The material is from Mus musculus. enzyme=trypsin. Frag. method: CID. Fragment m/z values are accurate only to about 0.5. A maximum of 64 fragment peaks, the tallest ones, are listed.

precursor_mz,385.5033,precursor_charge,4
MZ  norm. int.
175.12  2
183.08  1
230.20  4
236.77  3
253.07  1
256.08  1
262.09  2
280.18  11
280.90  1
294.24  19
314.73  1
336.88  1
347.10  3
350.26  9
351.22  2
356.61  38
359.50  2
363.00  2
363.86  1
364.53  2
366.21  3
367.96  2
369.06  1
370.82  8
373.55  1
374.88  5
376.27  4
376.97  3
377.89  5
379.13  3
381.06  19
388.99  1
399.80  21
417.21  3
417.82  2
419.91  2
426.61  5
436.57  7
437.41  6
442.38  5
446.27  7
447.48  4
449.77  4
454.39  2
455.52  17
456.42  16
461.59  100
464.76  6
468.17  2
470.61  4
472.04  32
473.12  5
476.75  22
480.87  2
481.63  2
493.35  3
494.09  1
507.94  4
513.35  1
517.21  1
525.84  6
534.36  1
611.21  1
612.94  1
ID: [+229.1629]-K[+229.1629]PNLRPISR (almost certain)
Molecular formula: C63[13C]8H125N19[15N]2O16
Calculated monoisotopic mass: 1537.9822 Da
Share of listed intensity explained: 38%
Backbone bonds with an ion: 4 of 8
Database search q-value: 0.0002
Neutral mass: 1537.984 Da
What each peak is: 175.12 is y1, 236.77 is y4++, 280.18 is y7-H2O+++ or y7-NH3+++, 294.24 is b1++, 356.61 is b5+++, 381.06 is prec-H2O++++, 399.80 is b3++, 472.04 is y4, 473.12 is y4 isotope, 476.75 is y8++